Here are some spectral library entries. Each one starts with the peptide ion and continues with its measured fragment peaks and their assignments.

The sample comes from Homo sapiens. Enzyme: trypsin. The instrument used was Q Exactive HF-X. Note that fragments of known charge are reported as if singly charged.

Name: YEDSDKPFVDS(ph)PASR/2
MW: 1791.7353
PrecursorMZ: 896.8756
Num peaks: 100
201.124 2
210.461 2
226.118 4
240.098 2
244.130 3 int DK
244.166 2
245.127 1 y2-NH3
247.185 2
248.191 4
262.151 4 y2
265.118 9 a2
272.172 5
278.192 2
293.113 12 b2
313.151 2
408.142 7 b3
410.167 2
412.233 2 y4-H2O
430.241 37 y4
441.740 2
446.189 3 int DSDK
447.134 1 int EDSD
477.164 2 b4-H2O
495.171 2 b4
499.262 6 y5-H3PO4
509.286 1
517.270 1
538.297 3
571.328 2
579.230 2 y5-H2O
592.188 5 b5-H2O
597.240 4 y5
607.260 3
610.200 14 b5
614.290 8 y6-H3PO4
654.280 4
693.317 2 y12(2+)
693.809 1
700.428 4
712.269 3 y6
713.355 3 y7-H3PO4
720.288 3 b6-H2O
738.285 6 b6
739.300 3
747.858 2
762.021 3
766.341 4
771.350 2
781.417 2
790.880 2
791.372 2
799.447 7
800.036 3
800.360 6
811.337 3 y7
835.351 3 b7
849.384 3
860.428 5 y8-H3PO4
863.381 2
864.732 2
864.902 1
865.396 3
879.407 3
887.877 3 parent-H2O(2+)
914.409 2
923.420 1
939.461 4
957.480 67 y9-H3PO4
975.487 9
982.419 2 b8
987.458 1
1027.459 2
1035.980 1
1037.444 3 y9-H2O
1038.475 2
1055.453 26 y9
1076.442 2
1081.479 6 b9
1085.570 4 y10-H3PO4
1085.579 6
1110.584 10
1136.519 2
1183.559 5 y10
1196.512 7 b10
1200.599 2 y11-H3PO4
1247.522 2
1250.684 2
1265.526 6 b11-H3PO4
1287.629 7 y12-H3PO4
1348.648 3
1402.655 9 y13-H3PO4
1402.674 3
1499.643 6
1659.741 3
1676.753 20
1694.766 100
1712.775 10
1726.847 11
1775.772 5
1792.742 39 parent
Reliability: 99%